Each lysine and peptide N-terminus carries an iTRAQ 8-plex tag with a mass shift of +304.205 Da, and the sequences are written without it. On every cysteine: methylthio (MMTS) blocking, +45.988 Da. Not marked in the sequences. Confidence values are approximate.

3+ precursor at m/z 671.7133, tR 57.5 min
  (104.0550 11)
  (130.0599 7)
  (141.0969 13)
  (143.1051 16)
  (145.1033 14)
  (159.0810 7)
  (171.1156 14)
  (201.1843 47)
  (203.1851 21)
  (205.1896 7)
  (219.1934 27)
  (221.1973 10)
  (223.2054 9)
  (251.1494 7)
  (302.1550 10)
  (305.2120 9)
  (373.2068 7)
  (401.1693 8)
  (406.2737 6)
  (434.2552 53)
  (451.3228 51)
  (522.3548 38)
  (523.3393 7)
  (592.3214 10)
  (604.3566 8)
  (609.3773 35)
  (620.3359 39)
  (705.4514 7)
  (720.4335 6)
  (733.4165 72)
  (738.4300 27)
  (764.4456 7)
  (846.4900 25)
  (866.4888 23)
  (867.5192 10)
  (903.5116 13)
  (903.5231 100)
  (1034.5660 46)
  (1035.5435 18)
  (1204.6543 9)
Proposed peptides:
1) EWLLGMLGAESAK (confident, 99%)
Mods: only the fixed ones
Chemical formula: C77[13C]14H149N21[15N]2O25S
Calculated mass: 2012.1226 Da
Precursor error: -2.3 ppm
Matched intensity: 60%
Bond coverage: 11 of 12
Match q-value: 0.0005
Taxon: Homo sapiens
Residues whose order the peaks leave open: E10-S11
Peak assignments:
imm. M: 104.06
int LGM: 302.16
cleaved tag: 305.21
b1: 434.26
y1: 451.32
y2: 522.35
b2: 620.34
b3: 733.42
y4: 738.43
b4: 846.49
y6: 866.49
b5: 903.52
b6: 1034.57
b8: 1204.65

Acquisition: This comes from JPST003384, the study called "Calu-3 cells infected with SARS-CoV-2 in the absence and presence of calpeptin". Source organism: Homo sapiens. Sample conditions: strain: Calu-3; material: cells. The protease used was trypsin. Instrument: TripleTOF 5600.